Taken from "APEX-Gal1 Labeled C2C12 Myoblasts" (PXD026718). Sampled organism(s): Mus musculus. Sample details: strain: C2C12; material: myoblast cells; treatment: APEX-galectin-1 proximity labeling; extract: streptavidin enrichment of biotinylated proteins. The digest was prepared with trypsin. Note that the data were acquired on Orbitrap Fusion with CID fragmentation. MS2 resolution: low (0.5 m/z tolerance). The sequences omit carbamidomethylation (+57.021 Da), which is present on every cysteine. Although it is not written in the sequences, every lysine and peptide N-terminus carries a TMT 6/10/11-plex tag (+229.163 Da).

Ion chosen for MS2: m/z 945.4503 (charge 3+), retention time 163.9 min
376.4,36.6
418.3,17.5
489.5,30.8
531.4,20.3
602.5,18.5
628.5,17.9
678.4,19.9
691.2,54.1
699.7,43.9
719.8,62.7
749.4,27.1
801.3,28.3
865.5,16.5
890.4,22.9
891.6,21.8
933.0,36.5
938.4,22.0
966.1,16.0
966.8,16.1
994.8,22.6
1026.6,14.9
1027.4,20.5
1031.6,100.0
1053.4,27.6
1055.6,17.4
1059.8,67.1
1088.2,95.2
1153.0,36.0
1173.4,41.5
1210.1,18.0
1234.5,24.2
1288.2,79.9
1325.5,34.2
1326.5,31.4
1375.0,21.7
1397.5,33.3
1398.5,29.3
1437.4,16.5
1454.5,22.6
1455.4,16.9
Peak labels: 418.3 y3 +QDR, 531.4 y4 +I, 678.4 y5 +F, 938.4 y7 +PY, 1053.4 y8 +D, 691.2 y11^2+ +PET, 1437.4 y12 +G, 801.3 y13^2+ +Y, 1210.1 y20^2+, 890.4 b6, 1234.5 b9 +SEQ, 1397.5 b10 +Y, 1454.5 b11 +G, 1153.0 b18^2+, 1398.5 b10 isotope, 1455.4 b11 isotope
Peptide candidates:
1. DALVDFSEQYGPETDPYFIQDR - very strong, 99%
Mods: only the fixed ones
Molecular formula: C125[13C]4H185N28[15N]O43
Precursor mass error: +0.2 ppm
Bonds covered: 10 of 21
Precursor neutral mass: 2833.329 Da